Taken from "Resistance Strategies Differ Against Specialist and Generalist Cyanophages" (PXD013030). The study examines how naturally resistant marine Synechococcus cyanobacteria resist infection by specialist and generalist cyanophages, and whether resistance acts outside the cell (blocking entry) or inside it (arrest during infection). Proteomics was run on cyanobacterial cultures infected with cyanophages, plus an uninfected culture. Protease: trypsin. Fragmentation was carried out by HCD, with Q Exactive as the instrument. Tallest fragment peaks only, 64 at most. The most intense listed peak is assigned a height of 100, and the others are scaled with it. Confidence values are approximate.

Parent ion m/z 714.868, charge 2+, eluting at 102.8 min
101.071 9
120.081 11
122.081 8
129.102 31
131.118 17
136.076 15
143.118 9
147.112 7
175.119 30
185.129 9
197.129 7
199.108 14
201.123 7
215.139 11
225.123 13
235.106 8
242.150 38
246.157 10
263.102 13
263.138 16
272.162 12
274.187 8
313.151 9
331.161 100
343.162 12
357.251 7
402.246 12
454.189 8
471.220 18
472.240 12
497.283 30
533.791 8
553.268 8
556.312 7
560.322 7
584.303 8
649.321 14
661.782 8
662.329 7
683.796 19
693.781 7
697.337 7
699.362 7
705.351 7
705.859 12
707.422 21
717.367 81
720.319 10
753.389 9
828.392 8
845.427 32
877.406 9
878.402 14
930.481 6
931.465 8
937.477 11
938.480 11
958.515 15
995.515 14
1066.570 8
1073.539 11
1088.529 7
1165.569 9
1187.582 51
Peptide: LQNDIQPW[Dioxidation]QVR
Match confidence: 90%
Other contenders: n/a
Modifications: dioxidation on W8 | Elemental formula: C62H97N19O20 | Calculated mass: 1427.7157 Da | Bonds covered: 8 of 10 | Observed mass: 1427.721 Da | Order not fixed by the main ion series: L1-Q2, P7-W8
Fragment annotation:
101.071 9 Imm-Q
120.081 11 ?
122.081 8 ?
129.102 31 ?
131.118 17 ?
136.076 15 ?
143.118 9 ?
147.112 7 ?
175.119 30 y1
185.129 9 ?
197.129 7 ?
199.108 14 ?
201.123 7 ?
215.139 11 ?
225.123 13 b2-NH3
235.106 8 ?
242.150 38 b2
246.157 10 ?
263.102 13 ?
263.138 16 ?
272.162 12 ?
274.187 8 y2
313.151 9 ?
331.161 100 ?
343.162 12 internal NDI
357.251 7 ?
402.246 12 y3
454.189 8 b4-NH3
471.220 18 b4
472.240 12 ?
497.283 30 ?
533.791 8 ?
553.268 8 ?
556.312 7 a5
560.322 7 ?
584.303 8 b5
649.321 14 y10-H2O²⁺
661.782 8 ?
662.329 7 ?
683.796 19 ?
693.781 7 ?
697.337 7 ?
699.362 7 ?
705.351 7 ?
705.859 12 parent-H2O²⁺
707.422 21 ?
717.367 81 y5
720.319 10 ?
753.389 9 ?
828.392 8 ?
845.427 32 y6
877.406 9 ?
878.402 14 ?
930.481 6 ?
931.465 8 ?
937.477 11 ?
938.480 11 ?
958.515 15 y7
995.515 14 ?
1066.570 8 ?
1073.539 11 y8
1088.529 7 ?
1165.569 9 ?
1187.582 51 y9